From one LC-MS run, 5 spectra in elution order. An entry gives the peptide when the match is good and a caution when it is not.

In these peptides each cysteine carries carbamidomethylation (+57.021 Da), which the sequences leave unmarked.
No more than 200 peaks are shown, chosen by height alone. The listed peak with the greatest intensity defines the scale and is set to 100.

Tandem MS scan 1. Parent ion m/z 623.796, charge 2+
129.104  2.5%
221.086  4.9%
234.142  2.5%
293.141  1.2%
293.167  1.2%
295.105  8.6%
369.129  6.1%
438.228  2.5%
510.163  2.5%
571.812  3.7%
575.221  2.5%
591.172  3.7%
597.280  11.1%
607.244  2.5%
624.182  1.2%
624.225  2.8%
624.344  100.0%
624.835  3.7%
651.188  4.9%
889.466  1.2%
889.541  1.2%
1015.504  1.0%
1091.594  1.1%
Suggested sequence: unidentified

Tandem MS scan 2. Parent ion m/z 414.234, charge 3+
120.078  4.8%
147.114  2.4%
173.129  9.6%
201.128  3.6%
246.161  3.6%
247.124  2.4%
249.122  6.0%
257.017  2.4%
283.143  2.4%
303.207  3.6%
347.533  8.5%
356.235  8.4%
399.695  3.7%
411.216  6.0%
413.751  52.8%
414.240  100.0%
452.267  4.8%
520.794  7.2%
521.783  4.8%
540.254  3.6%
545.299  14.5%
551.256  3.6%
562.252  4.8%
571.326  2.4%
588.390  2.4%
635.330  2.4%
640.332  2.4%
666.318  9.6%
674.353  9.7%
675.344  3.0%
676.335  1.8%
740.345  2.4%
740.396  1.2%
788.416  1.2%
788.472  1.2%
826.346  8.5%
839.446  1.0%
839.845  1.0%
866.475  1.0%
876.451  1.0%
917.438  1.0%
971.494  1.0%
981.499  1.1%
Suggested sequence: not identified

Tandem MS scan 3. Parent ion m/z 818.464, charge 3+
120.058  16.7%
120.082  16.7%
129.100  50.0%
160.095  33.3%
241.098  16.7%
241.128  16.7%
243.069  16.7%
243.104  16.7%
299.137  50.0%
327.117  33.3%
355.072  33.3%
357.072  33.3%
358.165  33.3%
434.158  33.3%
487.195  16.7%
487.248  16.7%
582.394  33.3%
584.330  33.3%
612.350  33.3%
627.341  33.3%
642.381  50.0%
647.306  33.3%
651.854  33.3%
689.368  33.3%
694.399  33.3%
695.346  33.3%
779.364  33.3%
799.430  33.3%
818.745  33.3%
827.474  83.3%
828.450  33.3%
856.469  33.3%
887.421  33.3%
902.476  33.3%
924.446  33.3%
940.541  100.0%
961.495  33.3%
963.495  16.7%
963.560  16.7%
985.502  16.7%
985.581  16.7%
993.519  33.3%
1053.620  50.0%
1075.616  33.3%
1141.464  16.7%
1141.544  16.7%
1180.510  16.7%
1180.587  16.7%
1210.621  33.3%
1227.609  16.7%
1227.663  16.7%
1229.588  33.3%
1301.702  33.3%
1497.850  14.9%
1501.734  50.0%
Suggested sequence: VKDVAAGFVGGATQVLIGQPADLVK
Posterior probability: 0.90
Modifications: none
Annotated peaks: 940.541 y9, 827.474 y8, 129.100 y1-H2O, 642.381 y6, 1053.620 y10, 584.330 b6, 1301.702 b14, 120.082 immonium F

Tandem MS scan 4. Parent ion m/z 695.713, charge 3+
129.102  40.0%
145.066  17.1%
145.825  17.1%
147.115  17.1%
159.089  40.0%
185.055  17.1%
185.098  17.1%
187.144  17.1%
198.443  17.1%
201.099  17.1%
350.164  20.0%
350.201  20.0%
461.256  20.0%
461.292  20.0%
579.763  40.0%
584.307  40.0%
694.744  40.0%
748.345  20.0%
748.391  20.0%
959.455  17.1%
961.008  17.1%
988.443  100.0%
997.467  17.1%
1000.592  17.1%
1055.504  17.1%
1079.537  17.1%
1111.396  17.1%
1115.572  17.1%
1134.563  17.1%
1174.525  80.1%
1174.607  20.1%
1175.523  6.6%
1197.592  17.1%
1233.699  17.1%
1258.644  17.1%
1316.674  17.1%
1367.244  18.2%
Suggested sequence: unknown

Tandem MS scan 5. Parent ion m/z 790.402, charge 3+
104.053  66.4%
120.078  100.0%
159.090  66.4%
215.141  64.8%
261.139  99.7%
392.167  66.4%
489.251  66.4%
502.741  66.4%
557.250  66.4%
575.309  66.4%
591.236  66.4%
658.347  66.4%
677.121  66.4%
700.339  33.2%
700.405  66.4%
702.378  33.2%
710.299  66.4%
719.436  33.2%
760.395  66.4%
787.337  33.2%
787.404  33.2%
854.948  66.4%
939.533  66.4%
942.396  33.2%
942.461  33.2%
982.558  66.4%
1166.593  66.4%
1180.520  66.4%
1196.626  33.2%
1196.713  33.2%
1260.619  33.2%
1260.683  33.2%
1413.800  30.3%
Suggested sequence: unidentified

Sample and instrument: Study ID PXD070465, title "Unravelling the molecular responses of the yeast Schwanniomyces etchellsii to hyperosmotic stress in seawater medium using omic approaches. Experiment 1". Proteolytic enzyme: trypsin. Instrument of acquisition: TripleTOF 6600+.